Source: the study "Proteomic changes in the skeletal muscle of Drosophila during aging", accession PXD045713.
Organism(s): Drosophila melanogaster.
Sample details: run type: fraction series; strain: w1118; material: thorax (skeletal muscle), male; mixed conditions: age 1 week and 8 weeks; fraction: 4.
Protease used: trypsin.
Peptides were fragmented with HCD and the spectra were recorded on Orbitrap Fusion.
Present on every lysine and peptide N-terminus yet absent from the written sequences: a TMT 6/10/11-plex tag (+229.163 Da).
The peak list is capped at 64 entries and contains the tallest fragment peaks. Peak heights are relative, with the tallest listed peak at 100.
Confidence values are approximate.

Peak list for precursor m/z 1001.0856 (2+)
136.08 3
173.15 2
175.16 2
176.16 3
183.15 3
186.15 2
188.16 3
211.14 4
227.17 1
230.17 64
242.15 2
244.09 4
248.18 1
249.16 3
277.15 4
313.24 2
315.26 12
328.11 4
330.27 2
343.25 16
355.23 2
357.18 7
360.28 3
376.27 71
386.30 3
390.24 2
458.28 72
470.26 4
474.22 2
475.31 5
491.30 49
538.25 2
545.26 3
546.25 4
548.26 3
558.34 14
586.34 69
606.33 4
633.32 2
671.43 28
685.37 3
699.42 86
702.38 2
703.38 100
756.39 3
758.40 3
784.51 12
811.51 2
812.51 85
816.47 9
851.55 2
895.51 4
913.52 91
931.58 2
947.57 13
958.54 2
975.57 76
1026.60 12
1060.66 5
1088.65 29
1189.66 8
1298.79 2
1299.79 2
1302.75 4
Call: LDQLIYIPLPDDK [almost certain, 99%]
Precursor mass error: -1.7 ppm
Intensity explained: 95%
Bonds covered: 12 of 12
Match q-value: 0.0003
Precursor neutral mass: 2000.157 Da
Matched peaks:
376.27: y1
491.30: y2
606.33: y3
703.38: y4
816.47: y5
913.52: y6
1026.60: y7
1189.66: y8
1302.75: y9
343.25: b1
458.28: b2
586.34: b3
699.42: b4
812.51: b5
975.57: b6
1088.65: b7
1298.79: b9
685.37: y4-H2O
895.51: y6-H2O
958.54: b6-NH3
315.26: a1
558.34: a3
671.43: a4
784.51: a5
947.57: a6
1060.66: a7
183.15: internal IP-CO
211.14: internal IP
227.17: internal LI
242.15: internal QL
244.09: internal DQ
249.16: internal IY-CO
277.15: internal IY
328.11: internal PDD
355.23: internal QLI
357.18: internal DQL
390.24: internal LIY
470.26: internal DQLI
538.25: internal PLPDD
136.08: immonium Y
230.17: whole tag
1299.79: b9+i